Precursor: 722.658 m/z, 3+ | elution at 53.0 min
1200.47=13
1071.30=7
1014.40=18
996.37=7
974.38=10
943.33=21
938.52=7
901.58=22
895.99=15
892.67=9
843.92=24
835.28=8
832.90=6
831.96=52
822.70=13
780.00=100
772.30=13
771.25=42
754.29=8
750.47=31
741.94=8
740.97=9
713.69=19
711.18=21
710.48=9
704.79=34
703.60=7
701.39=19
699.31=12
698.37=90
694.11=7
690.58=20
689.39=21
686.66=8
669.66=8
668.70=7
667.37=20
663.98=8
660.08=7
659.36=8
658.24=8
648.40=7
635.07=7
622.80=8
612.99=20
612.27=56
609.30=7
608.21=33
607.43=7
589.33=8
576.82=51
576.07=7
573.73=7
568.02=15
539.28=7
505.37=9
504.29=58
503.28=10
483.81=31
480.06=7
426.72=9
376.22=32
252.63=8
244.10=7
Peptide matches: {"SNYDQYGDAGENQGYQK[TMT6plex]": "99%"}
Theoretical neutral mass: 2164.9500 Da
Intensity explained: 72%
Bonds covered: 13 of 16
Species: Homo sapiens
Ions assigned:
mz,ion
252.63,y(2)(2+)
376.22,y(1)
426.72,y(5)(2+)
480.06,b(4)
483.81,y(6)(2+)
504.29,y(2)
505.37,y(2)+i
568.02,y(8)-H2O(2+)
576.82,y(8)(2+)
608.21,b(5)
609.30,b(5)+i
612.27,y(9)(2+)
658.24,b(12)(2+)
667.37,y(3)
669.66,y(10)(2+)
689.39,y(11)-H2O(2+)
698.37,y(11)(2+)
750.47,b(14)(2+)
754.29,b(6)-NH3
771.25,b(6)
772.30,b(6)+i
780.00,y(12)(2+)
822.70,b(15)-H2O(2+)
831.96,b(15)(2+)
843.92,y(13)(2+)
895.99,b(16)(2+)
901.58,y(14)(2+)
943.33,b(8)
974.38,y(15)-NH3(2+) or y(15)-H2O(2+)
996.37,b(9)-H2O
1014.40,b(9)
1071.30,b(10)
1200.47,b(11)

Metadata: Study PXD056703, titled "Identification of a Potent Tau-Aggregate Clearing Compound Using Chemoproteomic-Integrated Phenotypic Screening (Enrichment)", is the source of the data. This sample is of Homo sapiens origin. Sample details: strain: SH-SY5Y; material: cell lysate; extract: streptavidin enrichment of probe-labelled proteins. Proteins were cut into peptides with trypsin. Setup: Orbitrap Fusion Lumos, CID. Fragment masses are of low resolution, good to about 0.5 m/z.